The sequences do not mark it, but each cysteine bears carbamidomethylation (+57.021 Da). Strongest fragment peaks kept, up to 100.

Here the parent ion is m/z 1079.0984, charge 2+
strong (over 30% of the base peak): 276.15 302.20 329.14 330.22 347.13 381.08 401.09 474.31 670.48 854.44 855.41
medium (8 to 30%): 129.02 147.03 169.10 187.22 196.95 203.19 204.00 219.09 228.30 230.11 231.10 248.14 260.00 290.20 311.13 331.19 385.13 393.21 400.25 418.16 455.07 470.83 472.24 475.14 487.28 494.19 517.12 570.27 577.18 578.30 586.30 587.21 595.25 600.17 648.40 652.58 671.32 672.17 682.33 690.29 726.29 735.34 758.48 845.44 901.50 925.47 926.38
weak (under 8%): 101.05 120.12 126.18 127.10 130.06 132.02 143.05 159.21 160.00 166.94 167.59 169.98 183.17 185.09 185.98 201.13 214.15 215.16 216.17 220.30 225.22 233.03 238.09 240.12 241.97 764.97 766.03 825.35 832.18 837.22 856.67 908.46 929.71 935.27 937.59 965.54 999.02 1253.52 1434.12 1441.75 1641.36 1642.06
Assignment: QFAAVSITTNQAAPSPVLTIK (high)
Mods: none; Elemental formula: C97H161N25O30; Error: -0.9 ppm; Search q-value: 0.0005; Observed mass: 2156.182 Da
Peak assignments: 147.03 y1, 474.31 y4, 854.44 y8, 925.47 y9, 276.15 b2, 347.13 b3, 418.16 b4, 517.12 b5, 129.02 y1-H2O, 908.46 y9-NH3, 329.14 b3-H2O, 330.22 b3-NH3, 400.25 b4-H2O, 401.09 b4-NH3, 586.30 b6-H2O, 901.50 b9-H2O, 101.05 a1, 248.14 a2, 670.48 y6 or y13²⁺, 120.12 immonium F, 926.38 y9 M+1

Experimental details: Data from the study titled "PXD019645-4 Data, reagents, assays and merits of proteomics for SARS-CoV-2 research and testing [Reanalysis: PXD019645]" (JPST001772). The protease used was trypsin. Tandem mass spectra were obtained on Orbitrap Fusion Lumos. Expect fragment mass errors of up to 0.5 m/z.